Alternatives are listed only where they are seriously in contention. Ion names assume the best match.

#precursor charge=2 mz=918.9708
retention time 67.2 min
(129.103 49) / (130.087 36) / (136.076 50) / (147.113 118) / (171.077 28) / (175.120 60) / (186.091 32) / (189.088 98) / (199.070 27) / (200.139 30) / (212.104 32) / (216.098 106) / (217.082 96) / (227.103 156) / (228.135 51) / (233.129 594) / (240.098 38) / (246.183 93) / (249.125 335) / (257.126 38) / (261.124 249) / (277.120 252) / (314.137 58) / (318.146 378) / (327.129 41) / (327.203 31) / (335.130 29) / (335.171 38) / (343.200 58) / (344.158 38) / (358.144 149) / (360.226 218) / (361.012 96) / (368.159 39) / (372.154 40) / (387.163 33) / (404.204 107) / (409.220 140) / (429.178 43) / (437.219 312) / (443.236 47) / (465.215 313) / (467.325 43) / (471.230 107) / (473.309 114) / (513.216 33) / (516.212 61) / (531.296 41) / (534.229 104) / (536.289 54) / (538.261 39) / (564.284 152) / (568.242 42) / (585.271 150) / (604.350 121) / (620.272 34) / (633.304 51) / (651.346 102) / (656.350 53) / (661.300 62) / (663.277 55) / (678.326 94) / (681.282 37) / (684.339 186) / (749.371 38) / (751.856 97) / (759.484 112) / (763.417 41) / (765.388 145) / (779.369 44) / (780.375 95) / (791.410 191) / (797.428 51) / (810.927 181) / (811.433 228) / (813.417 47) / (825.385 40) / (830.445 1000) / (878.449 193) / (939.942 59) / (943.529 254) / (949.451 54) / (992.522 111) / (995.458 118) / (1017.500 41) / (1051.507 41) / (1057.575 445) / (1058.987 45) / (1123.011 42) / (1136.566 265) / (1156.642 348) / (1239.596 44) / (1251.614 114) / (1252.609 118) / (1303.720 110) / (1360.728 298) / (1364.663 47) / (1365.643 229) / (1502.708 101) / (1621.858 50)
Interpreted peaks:
147.113,y1 +K
246.183,y2 +V
360.226,y3 +N
473.309,y4 +I
604.350,y5 +M
830.445,y7 +PE
943.529,y8 +L
1057.575,y9 +N
1156.642,y10 +V
1303.720,y11 +F
1360.728,y12 +G
810.927,y14++ +PY
217.082,b2 +SE
314.137,b3 +P
681.282,b6 +YGF
129.103,y1-H2O
130.087,y1-NH3
343.200,y3-NH3
813.417,y7-NH3
199.070,b2-H2O
516.212,b5-H2O
663.277,b6-H2O
189.088,a2
318.146,internal PYG
327.203,internal VNL
358.144,internal PEM
368.159,internal YGF
465.215,internal PYGF
471.230,internal LPEM
564.284,internal PYGFV
585.271,internal PEMIN
678.326,internal PYGFVN
684.339,internal PEMINV
136.076,Imm-Y
811.433,y14++ M+1
Hits:
1. SEPYGFVNLPEMINVK	very strong, 99%
Modifications: none; Molecular formula: C84H129N19O25S; Error: +7.8 ppm; Bond coverage: 13 of 15; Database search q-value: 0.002; Organism: Dictyostelium discoideum; Peptide ends: one end was not made by the enzyme

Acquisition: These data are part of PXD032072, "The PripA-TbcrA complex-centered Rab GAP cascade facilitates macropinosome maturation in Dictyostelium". Taxonomy: Dictyostelium discoideum. Protein digestion was performed with trypsin. Mass spectrometer: Q Exactive. Fragmentation method: HCD.